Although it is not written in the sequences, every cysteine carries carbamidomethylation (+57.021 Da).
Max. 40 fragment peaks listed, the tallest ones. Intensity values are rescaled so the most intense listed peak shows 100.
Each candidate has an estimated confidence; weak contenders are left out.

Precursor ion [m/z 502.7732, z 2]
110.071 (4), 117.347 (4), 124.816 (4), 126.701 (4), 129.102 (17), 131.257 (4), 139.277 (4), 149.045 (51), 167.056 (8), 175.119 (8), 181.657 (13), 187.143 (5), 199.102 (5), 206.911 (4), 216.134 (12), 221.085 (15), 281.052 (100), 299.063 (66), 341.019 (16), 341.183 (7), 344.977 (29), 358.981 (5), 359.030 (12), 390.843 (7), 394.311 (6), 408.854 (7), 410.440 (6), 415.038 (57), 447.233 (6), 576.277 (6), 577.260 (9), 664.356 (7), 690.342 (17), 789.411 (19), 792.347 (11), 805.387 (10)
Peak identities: 175.119 y1; 577.260 y5; 690.342 y6; 789.411 y7; 216.134 b2
Best match: SKVIADSER (0.90)
Modifications: none | Monoisotopic mass: 1003.5298 Da | Precursor error: +2.0 ppm | Matched intensity: 12% | Cleavages seen: 4 of 8 | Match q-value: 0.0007 | Measured neutral mass: 1003.532 Da | Residues the ladder does not order: S1-K2, A5-E8

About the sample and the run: Organism(s): Mycobacterium tuberculosis H37Rv. The peptides come from proteins digested with trypsin. Spectrometer: Orbitrap Eclipse.